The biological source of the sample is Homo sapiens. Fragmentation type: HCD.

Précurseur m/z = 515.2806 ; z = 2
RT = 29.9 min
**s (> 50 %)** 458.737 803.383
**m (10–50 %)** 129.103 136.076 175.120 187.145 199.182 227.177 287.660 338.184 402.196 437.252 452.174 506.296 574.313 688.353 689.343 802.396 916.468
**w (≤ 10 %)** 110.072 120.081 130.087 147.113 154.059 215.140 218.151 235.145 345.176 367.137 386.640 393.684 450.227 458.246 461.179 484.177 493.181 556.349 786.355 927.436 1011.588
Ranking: {"ILNN(deam)HVYR": "90%", "ILN(deam)NHVYR": "5%"}
These differ only in where the modification sits.
PTMs: deamidation on N4 | Molecular formula: C46H72N14O13 | Precursor error: +6.1 ppm | Cleavages seen: 7 of 7 | Protein match: Protein O-glucosyltransferase 3 (POGLUT3, Q7Z4H8) | Protein's organism: Homo sapiens | Order not fixed by the main ion series: none
Marked peaks, taking the likeliest candidate: 803.383: y6, 458.737: y7^2+, 199.182: a2, 574.313: y4, 916.468: y7, 402.196: y6^2+, 175.120: y1, 437.252: y3, 689.343: y5, 136.076: immonium Y, 338.184: y2, 227.177: b2, 287.660: y4^2+, 110.072: immonium H, 450.227: y7-NH3^2+, 786.355: y6-NH3, 393.684: y6-NH3^2+, 345.176: y5^2+, 367.137: internal-NN(deam)H